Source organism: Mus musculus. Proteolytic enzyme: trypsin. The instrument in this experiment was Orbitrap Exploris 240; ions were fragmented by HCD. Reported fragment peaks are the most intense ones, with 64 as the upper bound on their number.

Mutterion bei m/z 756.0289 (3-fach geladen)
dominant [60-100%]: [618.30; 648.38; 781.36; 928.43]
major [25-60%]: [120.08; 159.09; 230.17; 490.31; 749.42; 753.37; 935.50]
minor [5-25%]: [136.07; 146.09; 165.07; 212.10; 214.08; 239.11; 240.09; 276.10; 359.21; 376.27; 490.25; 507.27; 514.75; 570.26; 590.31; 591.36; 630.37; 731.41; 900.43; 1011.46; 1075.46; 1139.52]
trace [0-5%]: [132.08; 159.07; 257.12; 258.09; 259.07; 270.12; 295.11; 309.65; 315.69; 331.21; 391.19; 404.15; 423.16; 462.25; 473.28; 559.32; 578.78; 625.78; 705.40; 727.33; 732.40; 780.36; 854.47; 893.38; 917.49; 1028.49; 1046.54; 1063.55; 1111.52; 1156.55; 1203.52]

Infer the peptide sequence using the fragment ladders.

The precursor's neutral mass is 2265.065 Da, given m/z 756.0289 and charge 3+.

y ions in order from the C-terminus, measured from water plus a proton (19.018):
y1 376.27: +357.25 = K(+229.16)
y2 490.31: +114.04 = N
y3 591.36: +101.05 = T
y4 648.38: +57.02 = G
y5 749.42: +101.04 = T
y6 935.50: +186.08 = W
y7 1063.55: +128.05 = Q
From the final y ion to the full peptide (MH+): 1202.52 = a gap of unknown composition

b series from the N-terminal end, starting value H+ (1.007):
b1 359.21: +358.20 = E with the terminal +229.16
b2 490.25: +131.04 = M
b3 618.30: +128.05 = Q
b4 781.36: +163.06 = Y
b5 928.43: +147.07 = F
b6 1075.46: +147.03 = M(+15.99)
b7 1203.52: +128.06 = Q

(+229.16)-EMQYFM(+15.99)QQWTGTNK(+229.16) matches; calculated mass 2265.096 Da.

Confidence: 0.99
Identified fragments: 120.08 -> immonium F | 136.07 -> immonium Y | 159.07 -> int(TG) | 159.09 -> immonium W | 230.17 -> whole tag | 257.12 -> int(QQ) | 276.10 -> int(M(+15.99)Q) | 295.11 -> int(FM(+15.99)) | 315.69 -> y4-H2O²⁺ | 331.21 -> a1 | 359.21 -> b1 | 376.27 -> y1 | 404.15 -> int(M(+15.99)QQ) | 423.16 -> int(MQY) | 462.25 -> a2 | 473.28 -> y2-NH3 | 490.25 -> b2 | 490.31 -> y2 | 590.31 -> a3 | 591.36 -> y3 | 618.30 -> b3 | 630.37 -> y4-H2O | 648.38 -> y4 | 731.41 -> y5-H2O | 732.40 -> y5-NH3 | 749.42 -> y5 | 753.37 -> a4 | 781.36 -> b4 | 900.43 -> a5 | 917.49 -> y6-H2O | 928.43 -> b5 | 935.50 -> y6 | 1011.46 -> b6-CH4SO | 1046.54 -> y7-NH3 | 1063.55 -> y7 | 1075.46 -> b6 | 1139.52 -> b7-CH4SO | 1203.52 -> b7